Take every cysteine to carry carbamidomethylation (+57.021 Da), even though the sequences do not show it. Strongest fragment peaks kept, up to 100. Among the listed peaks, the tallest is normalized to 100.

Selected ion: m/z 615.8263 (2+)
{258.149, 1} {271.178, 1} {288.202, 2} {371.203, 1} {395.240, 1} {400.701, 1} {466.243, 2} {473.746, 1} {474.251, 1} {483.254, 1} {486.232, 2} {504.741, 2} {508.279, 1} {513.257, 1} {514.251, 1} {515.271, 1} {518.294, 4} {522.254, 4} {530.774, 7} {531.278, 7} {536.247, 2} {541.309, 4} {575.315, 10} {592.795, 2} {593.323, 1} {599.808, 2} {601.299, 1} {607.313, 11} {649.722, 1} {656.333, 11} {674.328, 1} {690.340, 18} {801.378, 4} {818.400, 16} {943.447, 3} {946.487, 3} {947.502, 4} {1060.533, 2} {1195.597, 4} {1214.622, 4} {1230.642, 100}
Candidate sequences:
1. GLNKQDGTELR: 99%
Modified residues: none
Elemental formula: C50H87N17O19
Calculated mass: 1229.6364 Da
Neutral mass: 1229.638 Da
Specificity: one end was not made by the enzyme
Order not fixed by the main ion series: G1-L2, T8-E9, L10-R11
Ion assignments: 1230.642 prec; 690.340 y6; 818.400 y7; 607.313 prec-NH3++; 656.333 b6; 575.315 y5; 531.278 y9++ M+1; 530.774 y9++; 801.378 y7-NH3; 522.254 y9-NH3++; 541.309 b5; 518.294 y4; 943.447 b9; 946.487 y8; 1060.533 y9; 288.202 y2; 486.232 int(NKQD); 400.701 y7-H2O++; 371.203 int(NKQ); 395.240 b4-H2O; 271.178 y2-NH3; 473.746 y8++

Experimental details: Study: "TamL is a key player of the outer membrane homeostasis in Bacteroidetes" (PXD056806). The sample was obtained from Flavobacterium johnsoniae. Cleavage enzyme: trypsin. The instrument was timsTOF Pro.